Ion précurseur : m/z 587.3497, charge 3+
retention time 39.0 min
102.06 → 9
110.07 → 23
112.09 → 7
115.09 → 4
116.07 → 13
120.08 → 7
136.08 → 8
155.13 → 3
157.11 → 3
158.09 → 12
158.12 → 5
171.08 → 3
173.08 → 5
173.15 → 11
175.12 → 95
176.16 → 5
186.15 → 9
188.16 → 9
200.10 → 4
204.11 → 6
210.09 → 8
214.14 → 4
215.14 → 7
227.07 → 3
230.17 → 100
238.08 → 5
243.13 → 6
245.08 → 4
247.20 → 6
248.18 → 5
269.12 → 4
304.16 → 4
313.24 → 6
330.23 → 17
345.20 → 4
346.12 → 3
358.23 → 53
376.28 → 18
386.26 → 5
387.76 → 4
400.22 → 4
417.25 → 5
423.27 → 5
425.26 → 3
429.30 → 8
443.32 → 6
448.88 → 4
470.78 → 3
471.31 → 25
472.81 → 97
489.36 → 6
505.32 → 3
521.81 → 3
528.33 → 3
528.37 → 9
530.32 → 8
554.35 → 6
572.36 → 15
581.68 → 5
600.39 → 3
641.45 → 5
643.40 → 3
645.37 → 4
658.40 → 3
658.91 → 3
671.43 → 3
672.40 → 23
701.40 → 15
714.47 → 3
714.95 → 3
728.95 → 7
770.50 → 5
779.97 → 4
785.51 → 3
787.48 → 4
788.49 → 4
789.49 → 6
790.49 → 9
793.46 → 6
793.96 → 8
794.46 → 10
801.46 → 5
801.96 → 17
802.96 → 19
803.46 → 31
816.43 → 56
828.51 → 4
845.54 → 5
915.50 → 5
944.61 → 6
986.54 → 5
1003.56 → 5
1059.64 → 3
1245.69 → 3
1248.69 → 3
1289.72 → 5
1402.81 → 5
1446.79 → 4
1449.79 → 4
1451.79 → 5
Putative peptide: (+229.16)-QLTEDVAK(+229.16)LER
How sure: near certain
Chemical formula: C71[13C]8H136N18[15N]2O24
Calculated mass: 1759.0245 Da
Precursor mass error: +1.5 ppm
Cleavages seen: 10 of 10
From protein: Deubiquitinase OTUD6B (Otud6b, Q8K2H2)
Residues: 47-57
Observed mass: 1759.027 Da
Residues the ladder does not order: none
Annotated peaks: 102.06 -> immonium E, 112.09 -> immonium R-17, 157.11 -> y1-18, 158.09 -> y1-17, 175.12 -> y1, 215.14 -> int LT, 227.07 -> int ED-18, 230.17 -> whole tag, 243.13 -> int LE, 245.08 -> int ED, 304.16 -> y2, 330.23 -> a1, 346.12 -> int TED, 358.23 -> b1, 387.76 -> y4^2, 400.22 -> y3-17, 417.25 -> y3, 423.27 -> y5^2, 429.30 -> int AK(+229.16), 443.32 -> a2, 471.31 -> b2, 472.81 -> y6^2, 521.81 -> y7-17^2, 528.37 -> int VAK(+229.16), 530.32 -> y7^2, 554.35 -> b3-18, 572.36 -> b3, 581.68 -> p-17^3, 600.39 -> int K(+229.16)LE, 641.45 -> int VAK(+229.16)L, 643.40 -> int DVAK(+229.16), 645.37 -> y9^2, 671.43 -> int AK(+229.16)LE, 672.40 -> b8^2, 701.40 -> b4, 728.95 -> b9^2, 793.46 -> b10^2, 793.96 -> b10^2 M+1, 794.46 -> b10^2 M+2, 816.43 -> b5, 828.51 -> y5-17, 845.54 -> y5, 915.50 -> b6, 944.61 -> y6, 986.54 -> b7, 1059.64 -> y7, 1289.72 -> y9, 1402.81 -> y10

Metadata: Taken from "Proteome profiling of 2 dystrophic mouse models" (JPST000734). Material from Mus musculus was analysed. Experimental condition: strain: C57BL/6 background; material: tibialis anterior muscle; health: mixed: healthy and Duchenne muscular dystrophy models; time: 16 weeks of age; multiplexed genotypes: wild type, mdx, mdx52 (3 mice each); fraction: IEF fraction 62. The proteins underwent trypsin digestion. MS2 spectra: HCD, acquired on Q Exactive.